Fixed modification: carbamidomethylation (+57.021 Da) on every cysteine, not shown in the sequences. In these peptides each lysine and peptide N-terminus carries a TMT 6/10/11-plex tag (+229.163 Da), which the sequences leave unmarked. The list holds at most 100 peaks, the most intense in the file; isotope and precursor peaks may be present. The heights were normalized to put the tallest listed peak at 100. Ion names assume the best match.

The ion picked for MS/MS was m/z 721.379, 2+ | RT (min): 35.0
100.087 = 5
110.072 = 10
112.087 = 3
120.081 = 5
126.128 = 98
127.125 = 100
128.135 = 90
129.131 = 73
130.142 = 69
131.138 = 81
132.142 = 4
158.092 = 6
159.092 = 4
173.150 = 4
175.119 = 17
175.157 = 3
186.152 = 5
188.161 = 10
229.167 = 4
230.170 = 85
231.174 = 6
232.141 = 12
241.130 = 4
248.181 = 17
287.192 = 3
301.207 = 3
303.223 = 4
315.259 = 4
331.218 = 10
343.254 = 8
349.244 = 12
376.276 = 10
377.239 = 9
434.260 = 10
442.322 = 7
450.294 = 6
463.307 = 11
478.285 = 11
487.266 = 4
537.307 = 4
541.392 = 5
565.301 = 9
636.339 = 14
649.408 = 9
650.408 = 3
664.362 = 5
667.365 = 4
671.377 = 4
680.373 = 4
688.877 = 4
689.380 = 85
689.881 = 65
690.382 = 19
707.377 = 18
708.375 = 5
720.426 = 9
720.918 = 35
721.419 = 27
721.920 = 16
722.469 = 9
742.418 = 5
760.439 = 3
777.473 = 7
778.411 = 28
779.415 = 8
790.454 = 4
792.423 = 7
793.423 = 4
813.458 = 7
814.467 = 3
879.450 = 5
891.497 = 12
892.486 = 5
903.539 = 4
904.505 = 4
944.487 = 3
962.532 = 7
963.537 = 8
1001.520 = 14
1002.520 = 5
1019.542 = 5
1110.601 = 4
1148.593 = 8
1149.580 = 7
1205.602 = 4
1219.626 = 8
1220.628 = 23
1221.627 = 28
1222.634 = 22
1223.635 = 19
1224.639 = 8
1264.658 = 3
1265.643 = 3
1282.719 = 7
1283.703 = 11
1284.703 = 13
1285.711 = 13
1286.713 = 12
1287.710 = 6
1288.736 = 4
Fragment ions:
- 112.087: immonium R-NH3
- 120.081: immonium F
- 126.128: reporter
- 127.125: reporter
- 128.135: reporter
- 129.131: reporter
- 130.142: reporter
- 131.138: reporter
- 132.142: reporter iso1
- 158.092: y1-NH3
- 175.119: y1
- 230.170: whole tag
- 231.174: whole tag iso1
- 349.244: a1
- 377.239: b1
- 434.260: b2
- 537.307: a3
- 565.301: b3
- 636.339: b4
- 689.380: p-CH4SO++
- 689.881: p-CH4SO++ iso1
- 690.382: p-CH4SO++ iso2
- 707.377: b5
- 708.375: b5 iso1
- 742.418: y8-CH4SO
- 778.411: b6
- 779.415: b6 iso1
- 813.458: y9-CH4SO
- 814.467: y9-CH4SO iso1
- 891.497: b7
- 962.532: b8
- 1001.520: y11-CH4SO
- 1002.520: y11-CH4SO iso1
Candidate peptides:
#1 FGMAAALAGTM[Oxidation]R | confident, 99%
Elemental formula: C59[13C]4H105N16[15N]O17S2
Theoretical neutral mass: 1440.7420 Da
Organism: Homo sapiens
Measured neutral mass: 1440.743 Da
Residues the ladder does not order: G9-M11
Looks chimeric with: TFWQSVSK (2+, m/z 720.92): y1 376.276, y2 463.307, b2 478.285, y4 649.408, b3 664.362, b4 792.423, b5 879.450

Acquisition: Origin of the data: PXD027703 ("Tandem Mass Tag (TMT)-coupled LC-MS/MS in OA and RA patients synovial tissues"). The sample analysed here came from Homo sapiens. Sample conditions: run type: fraction series; material: synovial tissue; mixed groups: rheumatoid arthritis pools and osteoarthritis pools; extract: high pH reversed-phase peptide fraction. The protease used was trypsin. Mass spectrometer Q Exactive, fragmentation HCD.